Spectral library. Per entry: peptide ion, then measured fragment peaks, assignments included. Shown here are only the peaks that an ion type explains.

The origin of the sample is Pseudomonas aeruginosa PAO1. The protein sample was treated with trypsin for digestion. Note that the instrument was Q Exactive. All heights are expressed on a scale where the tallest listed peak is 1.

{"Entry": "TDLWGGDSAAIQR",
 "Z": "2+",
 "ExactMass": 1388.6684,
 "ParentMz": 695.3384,
 "peaks": [[159.091, 0.56, "immonium W"], [175.119, 0.17, "y1"], [217.081, 0.33, "b2"], [330.165, 0.14, "b3"], [645.367, 0.16, "y6"], [817.421, 0.13, "y8"], [874.440, 1.00, "y9"], [1060.510, 0.37, "y10"]]}
Confidence: 0.99

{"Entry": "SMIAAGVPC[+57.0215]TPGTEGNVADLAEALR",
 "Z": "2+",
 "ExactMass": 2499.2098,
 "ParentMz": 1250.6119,
 "peaks": [[175.119, 0.06, "y1"], [219.081, 0.05, "b2"], [258.090, 0.17, "internal PC[+57.0215]"], [271.176, 0.03, "y2-NH3"], [332.163, 0.06, "b3"], [359.138, 0.14, "internal PC[+57.0215]T"], [359.241, 0.06, "y3"], [385.186, 0.05, "b4-H2O"], [403.201, 0.04, "b4"], [474.237, 0.04, "b5"], [503.263, 0.05, "a6"], [513.245, 0.20, "b6-H2O"], [531.261, 0.12, "b6"], [602.337, 0.04, "a7"], [612.318, 0.10, "b7-H2O"], [630.328, 0.06, "b7"], [672.402, 0.26, "y6"], [756.882, 0.05, "y15^2+"], [757.380, 0.05, "y15^2+ isotope"], [858.468, 0.06, "y8"], [935.946, 0.14, "y18^2+"], [936.448, 0.17, "y18^2+ isotope"], [1128.591, 0.14, "y11"], [1512.768, 0.39, "y15"], [1870.893, 0.70, "y18"], [1871.896, 1.00, "y18 isotope"]]}
Confidence: 0.99

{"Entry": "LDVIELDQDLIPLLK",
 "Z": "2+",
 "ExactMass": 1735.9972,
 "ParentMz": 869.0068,
 "peaks": [[183.149, 0.12, "internal IP-CO"], [201.123, 0.04, "a2"], [211.144, 0.20, "internal IP"], [215.139, 0.07, "internal IE-CO"], [229.118, 0.30, "b2"], [243.134, 0.13, "internal IE"], [244.092, 0.06, "internal DQ"], [260.197, 0.19, "y2"], [324.228, 0.12, "internal LIP"], [328.186, 0.41, "b3"], [342.201, 0.08, "internal VIE"], [357.175, 0.03, "internal LDQ"], [359.119, 0.08, "internal DQD"], [457.230, 0.11, "internal DVIE"], [470.334, 1.00, "y4"], [471.245, 0.08, "internal IELD"], [472.203, 0.07, "internal LDQD"], [570.313, 0.08, "b5"], [583.417, 0.07, "y5"], [811.532, 0.03, "y7"], [1054.608, 0.13, "y9"], [1154.599, 0.03, "b10"], [1167.703, 0.12, "y10"], [1296.747, 0.13, "y11"], [1409.823, 0.04, "y12"]]}
Confidence: 0.99